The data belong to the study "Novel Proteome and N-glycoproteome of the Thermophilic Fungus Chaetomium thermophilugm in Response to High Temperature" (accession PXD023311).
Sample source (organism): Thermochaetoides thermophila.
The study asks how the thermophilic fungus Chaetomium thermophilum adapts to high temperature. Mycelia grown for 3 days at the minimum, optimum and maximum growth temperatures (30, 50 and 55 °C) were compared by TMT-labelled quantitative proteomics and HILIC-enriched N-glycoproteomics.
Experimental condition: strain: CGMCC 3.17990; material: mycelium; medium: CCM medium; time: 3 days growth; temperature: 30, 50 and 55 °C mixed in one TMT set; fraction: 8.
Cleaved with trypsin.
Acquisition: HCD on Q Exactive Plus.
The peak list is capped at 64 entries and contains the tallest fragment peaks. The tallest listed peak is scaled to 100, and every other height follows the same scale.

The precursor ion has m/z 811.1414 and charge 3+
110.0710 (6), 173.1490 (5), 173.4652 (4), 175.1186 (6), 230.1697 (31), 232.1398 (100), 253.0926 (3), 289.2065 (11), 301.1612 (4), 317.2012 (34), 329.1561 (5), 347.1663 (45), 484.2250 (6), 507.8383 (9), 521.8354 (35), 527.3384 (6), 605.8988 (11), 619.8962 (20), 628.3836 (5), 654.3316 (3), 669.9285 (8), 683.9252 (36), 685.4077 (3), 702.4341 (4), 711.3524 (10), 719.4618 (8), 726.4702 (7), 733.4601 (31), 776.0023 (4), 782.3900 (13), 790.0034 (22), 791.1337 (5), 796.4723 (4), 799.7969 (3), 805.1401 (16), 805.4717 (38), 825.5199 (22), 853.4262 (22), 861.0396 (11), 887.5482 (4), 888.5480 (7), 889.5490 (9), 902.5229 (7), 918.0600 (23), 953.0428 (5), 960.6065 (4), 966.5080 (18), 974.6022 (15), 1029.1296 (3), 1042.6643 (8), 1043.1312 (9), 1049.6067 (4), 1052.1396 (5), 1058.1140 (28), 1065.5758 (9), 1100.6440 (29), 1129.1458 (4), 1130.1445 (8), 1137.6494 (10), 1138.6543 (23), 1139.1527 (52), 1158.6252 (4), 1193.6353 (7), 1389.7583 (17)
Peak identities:
ion	m/z
y1 +R	175.1186
y2 +G	232.1398
y3 +N(deam)	347.1663
y4 +H	484.2250
y6 +GI	654.3316
y7 +G	711.3524
y8 +A	782.3900
y9 +A	853.4262
y10 +I	966.5080
y11 +V	1065.5758
y12 +Q	1193.6353
y14 +PV	1389.7583
y16++ +GK(tmt)	902.5229
y17++ +T	953.0428
y19++ +PL	1058.1140
b1 +(tmt)-S	317.2012
b3 +PL	527.3384
b4 +T	628.3836
b5 +G	685.4077
b6 +K(tmt)	1042.6643
b6++	521.8354
b8++ +PV	619.8962
b9++ +Q	683.9252
b10++ +V	733.4601
b11++ +I	790.0034
b12++ +A	825.5199
b13++ +A	861.0396
b14++ +G	889.5490
b15++ +G	918.0600
b16++ +I	974.6022
b17++ +H	1043.1312
b18++ +N(deam)	1100.6440
b19++ +G	1129.1458
y3-H2O	329.1561
y19-NH3++	1049.6067
a1	289.2065
parent-H2O+++	805.1401
parent-NH3+++	805.4717
HN(deam) internal	253.0926
PLTGK(tmt) internal	726.4702
imm. H	110.0710
tag ion	230.1697
Peptide: (tmt)-SPLTGK(tmt)PVQVIAAGGIHN(deam)GR, firm, 99%
PTMs: a TMT 6/10/11-plex tag on the N-terminus, a TMT 6/10/11-plex tag on K6 and deamidation on N18; Elemental formula: C102[13C]8H185N29[15N]2O30; Monoisotopic mass: 2430.4113 Da; Matched intensity: 80%; Cleavages seen: 17 of 19; Protein: 2-nitropropane dioxygenase-like protein (CTHT_0038630, G0S8M6); Residues: 190-209; Neutral mass: 2430.402 Da